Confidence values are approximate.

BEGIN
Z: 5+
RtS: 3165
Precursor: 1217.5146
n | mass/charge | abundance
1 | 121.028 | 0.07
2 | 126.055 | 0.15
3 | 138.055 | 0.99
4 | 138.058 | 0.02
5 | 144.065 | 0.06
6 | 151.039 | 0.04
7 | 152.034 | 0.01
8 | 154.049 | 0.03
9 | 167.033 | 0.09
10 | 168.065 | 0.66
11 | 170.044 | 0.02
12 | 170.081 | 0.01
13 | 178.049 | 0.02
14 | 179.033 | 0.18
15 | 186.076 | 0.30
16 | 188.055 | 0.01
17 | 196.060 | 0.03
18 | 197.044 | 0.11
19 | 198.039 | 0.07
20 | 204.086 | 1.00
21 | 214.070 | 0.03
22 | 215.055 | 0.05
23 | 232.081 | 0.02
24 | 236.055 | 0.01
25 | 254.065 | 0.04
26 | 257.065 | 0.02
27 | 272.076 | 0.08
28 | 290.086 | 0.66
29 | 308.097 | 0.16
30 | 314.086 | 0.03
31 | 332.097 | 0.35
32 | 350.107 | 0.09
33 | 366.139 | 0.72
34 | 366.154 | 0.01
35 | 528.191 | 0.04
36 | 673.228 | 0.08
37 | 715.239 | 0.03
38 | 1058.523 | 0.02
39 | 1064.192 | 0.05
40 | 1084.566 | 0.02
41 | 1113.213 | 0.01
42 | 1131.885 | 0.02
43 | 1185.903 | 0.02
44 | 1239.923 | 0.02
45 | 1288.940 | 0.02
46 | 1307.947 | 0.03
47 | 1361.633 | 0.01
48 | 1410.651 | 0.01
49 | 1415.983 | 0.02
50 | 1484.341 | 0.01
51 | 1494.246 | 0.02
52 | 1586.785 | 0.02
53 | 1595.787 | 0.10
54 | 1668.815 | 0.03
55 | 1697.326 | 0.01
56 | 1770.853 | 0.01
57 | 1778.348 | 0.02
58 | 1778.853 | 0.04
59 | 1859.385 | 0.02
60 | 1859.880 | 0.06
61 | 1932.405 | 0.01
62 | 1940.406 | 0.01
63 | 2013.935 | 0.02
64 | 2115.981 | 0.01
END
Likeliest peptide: unassigned

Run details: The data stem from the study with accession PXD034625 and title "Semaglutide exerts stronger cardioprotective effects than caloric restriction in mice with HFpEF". The sample was obtained from Mus musculus. Experimental condition: material: blood plasma. The digest was prepared with trypsin. Spectra were acquired by HCD fragmentation.